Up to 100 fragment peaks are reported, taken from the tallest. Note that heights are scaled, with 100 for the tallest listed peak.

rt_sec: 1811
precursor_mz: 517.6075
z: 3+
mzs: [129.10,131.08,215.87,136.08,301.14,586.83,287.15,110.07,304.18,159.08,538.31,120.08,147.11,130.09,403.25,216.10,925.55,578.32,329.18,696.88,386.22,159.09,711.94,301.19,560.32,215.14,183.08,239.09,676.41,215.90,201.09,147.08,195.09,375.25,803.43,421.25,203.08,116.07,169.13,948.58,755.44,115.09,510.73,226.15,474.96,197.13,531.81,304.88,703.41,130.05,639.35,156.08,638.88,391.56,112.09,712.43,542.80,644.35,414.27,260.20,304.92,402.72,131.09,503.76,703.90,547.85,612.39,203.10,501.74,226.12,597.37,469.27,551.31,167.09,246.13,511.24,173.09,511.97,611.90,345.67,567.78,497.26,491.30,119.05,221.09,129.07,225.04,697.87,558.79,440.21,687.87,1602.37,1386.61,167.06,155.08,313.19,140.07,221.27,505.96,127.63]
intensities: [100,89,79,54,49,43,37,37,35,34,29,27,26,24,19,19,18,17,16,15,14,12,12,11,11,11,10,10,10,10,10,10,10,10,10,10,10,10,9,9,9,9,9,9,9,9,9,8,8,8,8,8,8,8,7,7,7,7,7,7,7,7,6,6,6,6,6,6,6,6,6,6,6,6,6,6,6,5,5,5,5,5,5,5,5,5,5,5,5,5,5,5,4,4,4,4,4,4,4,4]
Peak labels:
y1: 147.11
y2: 260.20
y5: 597.37
y7: 755.44
y9: 925.55
y10²⁺: 531.81
y11²⁺: 560.32
y13²⁺: 696.88
b2: 159.08
y1-H2O: 129.10
y1-NH3: 130.09
y11-H2O²⁺: 551.31
y13-H2O²⁺: 687.87
a2: 131.08
int(GIAS): 329.18
immonium H: 110.07
immonium W: 159.09
Candidate peptides:
* SASWGHGIASHSLIK	near certain, 99%
Modifications: none; Calculated monoisotopic mass: 1549.8001 Da; Mass error: +0.4 ppm; Backbone bonds with an ion: 8 of 14; Source protein: Uncharacterized protein (HERILL_LOCUS8358, A0A7R8URQ8); Location: 597-611

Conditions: In terms of species, the sample is from Hermetia illucens. Digestion enzyme: none used. Mass spectrometer Q Exactive HF-X, fragmentation HCD.